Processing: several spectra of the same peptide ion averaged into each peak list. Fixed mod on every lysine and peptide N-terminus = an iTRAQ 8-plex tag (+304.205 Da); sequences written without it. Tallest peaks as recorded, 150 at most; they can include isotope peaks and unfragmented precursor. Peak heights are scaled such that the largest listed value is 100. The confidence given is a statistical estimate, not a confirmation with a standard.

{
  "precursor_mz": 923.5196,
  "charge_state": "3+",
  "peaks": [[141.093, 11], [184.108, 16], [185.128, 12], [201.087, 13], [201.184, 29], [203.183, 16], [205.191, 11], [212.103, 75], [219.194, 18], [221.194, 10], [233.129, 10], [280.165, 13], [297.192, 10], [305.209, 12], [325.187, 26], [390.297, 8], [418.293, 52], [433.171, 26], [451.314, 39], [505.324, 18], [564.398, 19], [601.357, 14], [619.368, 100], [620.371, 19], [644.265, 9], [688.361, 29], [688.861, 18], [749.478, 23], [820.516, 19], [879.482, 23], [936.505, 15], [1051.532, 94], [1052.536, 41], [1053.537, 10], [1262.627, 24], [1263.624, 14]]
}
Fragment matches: 451.314 is y1+ +K | 564.398 is y2+ +L | 749.478 is y4+ +GQ | 820.516 is y5+ +A | 418.293 is b1+ +I | 505.324 is b2+ +S | 619.368 is b3+ +N | 879.482 is b5+ +PY | 936.505 is b6+ +G | 1051.532 is b7+ +D | 1262.627 is b9+ +PN | 601.357 is b3-H2O+ | 390.297 is a1+ | 184.108 is internal NP-CO | 185.128 is internal LA | 201.087 is internal AE | 212.103 is internal NP | 325.187 is internal PNI | 433.171 is internal PYGD | 644.265 is internal PYGDPN | 305.209 is tag ion | 620.371 is b3+ M+1 | 1052.536 is b7+ M+1 | 1053.537 is b7+ M+2 | 1263.624 is b9+ M+1
Leading candidate: ISNPYGDPNILAEFIAGQLK, probability 99%
Modifications: only the fixed ones
Theoretical neutral mass: 2767.5370 Da
Share of listed intensity explained: 80%
Protein match: Small ribosomal subunit protein uS3c (rps3, P56798)
Order not shown by the fragments: P4-Y5, P8-N9, I10-I15, G17-Q18

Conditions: The sample was obtained from Arabidopsis thaliana. Frag. method: HCD.